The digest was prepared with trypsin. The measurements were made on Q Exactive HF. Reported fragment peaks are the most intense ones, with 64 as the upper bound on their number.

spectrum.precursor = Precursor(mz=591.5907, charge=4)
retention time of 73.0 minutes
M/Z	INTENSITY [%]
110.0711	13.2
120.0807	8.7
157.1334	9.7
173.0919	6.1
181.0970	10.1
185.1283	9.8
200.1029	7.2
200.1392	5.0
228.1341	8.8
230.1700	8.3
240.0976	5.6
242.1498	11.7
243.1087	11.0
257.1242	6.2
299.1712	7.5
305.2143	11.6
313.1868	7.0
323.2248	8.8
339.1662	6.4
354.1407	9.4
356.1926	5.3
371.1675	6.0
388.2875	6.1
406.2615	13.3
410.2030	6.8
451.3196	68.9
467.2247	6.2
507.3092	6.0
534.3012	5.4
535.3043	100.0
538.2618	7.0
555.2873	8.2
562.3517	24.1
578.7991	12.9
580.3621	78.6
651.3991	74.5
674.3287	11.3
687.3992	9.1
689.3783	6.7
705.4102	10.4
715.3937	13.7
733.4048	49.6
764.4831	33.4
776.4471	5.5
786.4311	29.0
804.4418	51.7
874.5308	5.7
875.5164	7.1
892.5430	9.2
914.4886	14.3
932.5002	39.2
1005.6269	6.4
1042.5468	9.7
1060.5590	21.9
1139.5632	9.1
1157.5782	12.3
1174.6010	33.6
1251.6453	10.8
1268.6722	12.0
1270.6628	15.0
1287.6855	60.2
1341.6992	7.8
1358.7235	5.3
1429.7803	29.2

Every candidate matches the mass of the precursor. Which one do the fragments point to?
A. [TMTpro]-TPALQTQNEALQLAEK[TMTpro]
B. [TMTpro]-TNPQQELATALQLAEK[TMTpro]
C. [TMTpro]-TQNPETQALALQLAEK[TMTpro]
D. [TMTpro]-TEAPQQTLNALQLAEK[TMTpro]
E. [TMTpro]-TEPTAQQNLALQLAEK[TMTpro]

E, i.e. [TMTpro]-TEPTAQQNLALQLAEK[TMTpro]. b and y ions with a match: 9 for A, 9 for B, 10 for C, 11 for D and 15 for E.

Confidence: 99%
Labelled peaks: 157.1334 -> int. LA-CO | 173.0919 -> int. TA | 185.1283 -> int. LA | 200.1029 -> int. AQ | 200.1392 -> int. NL-CO | 228.1341 -> int. NL | 242.1498 -> int. LQ | 243.1087 -> int. QN | 257.1242 -> int. QQ | 299.1712 -> int. NLA | 305.2143 -> cleaved tag | 313.1868 -> int. ALQ | 356.1926 -> int. QNL | 371.1675 -> int. QQN | 406.2615 -> b1 | 451.3196 -> y1 | 507.3092 -> a2 | 535.3043 -> b2 | 562.3517 -> y2-H2O | 580.3621 -> y2 | 651.3991 -> y3 | 705.4102 -> a4 | 715.3937 -> b4-H2O | 733.4048 -> b4 | 764.4831 -> y4 | 776.4471 -> a5 | 786.4311 -> b5-H2O | 804.4418 -> b5 | 874.5308 -> y5-H2O | 875.5164 -> y5-NH3 | 892.5430 -> y5 | 914.4886 -> b6-H2O | 932.5002 -> b6 | 1005.6269 -> y6 | 1042.5468 -> b7-H2O | 1060.5590 -> b7 | 1157.5782 -> b8-NH3 | 1174.6010 -> b8 | 1270.6628 -> b9-NH3 | 1287.6855 -> b9 | 1341.6992 -> b10-NH3 | 1358.7235 -> b10